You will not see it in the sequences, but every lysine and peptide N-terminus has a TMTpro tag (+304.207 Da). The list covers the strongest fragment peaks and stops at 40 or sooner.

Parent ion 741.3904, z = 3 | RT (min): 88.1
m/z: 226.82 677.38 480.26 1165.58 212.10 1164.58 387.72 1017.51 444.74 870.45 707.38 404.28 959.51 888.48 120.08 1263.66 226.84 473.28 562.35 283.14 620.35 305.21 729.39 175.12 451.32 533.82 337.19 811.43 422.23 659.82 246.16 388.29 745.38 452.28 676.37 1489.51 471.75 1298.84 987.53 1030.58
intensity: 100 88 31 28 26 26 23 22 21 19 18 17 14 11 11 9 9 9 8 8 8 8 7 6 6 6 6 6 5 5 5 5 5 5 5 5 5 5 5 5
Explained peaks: 175.12 [y1 +R]; 246.16 [y2 +A]; 473.28 [y4 +VQ]; 620.35 [y5 +F]; 707.38 [y6 +S]; 870.45 [y7 +Y]; 1017.51 [y8 +F]; 1164.58 [y9 +F]; 1263.66 [y10 +V]; 404.28 [b1 +V]; 562.35 [b3 +AS]; 677.38 [b4 +D]; 888.48 [b6 +PN]; 959.51 [b7 +A]; 212.10 [internal PN]; 283.14 [internal PNA]; 120.08 [immonium F]; 305.21 [tag ion]; 1165.58 [y9 isotope]
What it could be:
  VASDPNAVFFYSFVQAR (prob. 99%)
Elemental formula: C98[13C]7H153N23[15N]2O28 | Theoretical neutral mass: 2221.1492 Da | Precursor error: +0.1 ppm | Explained intensity: 56% | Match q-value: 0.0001 | Source protein: Methyltransferase (Bd1029, Q6MP37) | Protein positions: 251-267 | Residues whose order the peaks leave open: A2-S3, P5-N6, V14-Q15

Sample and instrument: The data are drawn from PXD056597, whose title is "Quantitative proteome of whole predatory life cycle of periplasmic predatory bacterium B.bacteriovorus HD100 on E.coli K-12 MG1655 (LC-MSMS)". The sample material stems from Bdellovibrio bacteriovorus HD100. Sample conditions: strain: HD100 and K-12 MG1655; material: cell pellet; genotype: wild type; medium: Ca/HEPES buffer. The sample was digested using trypsin. Measurements were performed with Orbitrap Fusion Lumos as the instrument.